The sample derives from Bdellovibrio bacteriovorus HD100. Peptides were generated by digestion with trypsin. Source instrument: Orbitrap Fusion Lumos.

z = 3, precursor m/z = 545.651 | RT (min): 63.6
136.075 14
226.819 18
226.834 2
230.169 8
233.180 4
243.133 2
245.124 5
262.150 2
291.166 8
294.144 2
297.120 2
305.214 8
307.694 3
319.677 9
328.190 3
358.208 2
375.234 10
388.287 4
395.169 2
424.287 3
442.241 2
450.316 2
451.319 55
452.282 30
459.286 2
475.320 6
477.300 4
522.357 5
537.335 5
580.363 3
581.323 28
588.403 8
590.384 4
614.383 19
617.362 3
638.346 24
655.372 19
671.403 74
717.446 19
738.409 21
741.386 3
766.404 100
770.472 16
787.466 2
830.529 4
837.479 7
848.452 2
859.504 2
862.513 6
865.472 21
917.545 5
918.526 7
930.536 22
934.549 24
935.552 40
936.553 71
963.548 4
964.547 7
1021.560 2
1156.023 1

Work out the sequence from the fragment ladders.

Given a precursor m/z of 545.651 and a charge of 3+, the neutral mass equals 1633.931 Da.

Here is the y series, read from the C-terminus and starting from water plus a proton (19.018):
y1 451.319: +432.301 = K(+304.21)
y2 614.383: +163.064 = Y
y3 671.403: +57.020 = G
y4 770.472: +99.069 = V
Interval from the last y ion to the full peptide (MH+): 864.47 = residues left unassigned

b series (read from the N-terminus; start 1.007, a proton):
b1 452.282: +451.275 = F with the terminal +304.21
b2 581.323: +129.041 = E
b3 638.346: +57.023 = G
b4 766.404: +128.058 = Q
b5 865.472: +99.068 = V
b6 964.547: +99.075 = V
b7 1021.560: +57.013 = G
Last b ion to MH+ minus water: 595.37 = a gap, perhaps K(+304.21) + Y

Spectrum assigned to [TMTpro]-FEGQVVGYK[TMTpro] (calc. 1633.932 Da).

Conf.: confident
Fragment matches: immonium Y = 136.075, cleaved tag = 305.214, y2^2 = 307.694, a1 = 424.287, y1 = 451.319, b1 = 452.282, b2 = 581.323, y2 = 614.383, b3 = 638.346, y3 = 671.403, a4 = 738.409, b4 = 766.404, y4 = 770.472, a5 = 837.479, b5-NH3 = 848.452, b5 = 865.472, b6 = 964.547, b7 = 1021.560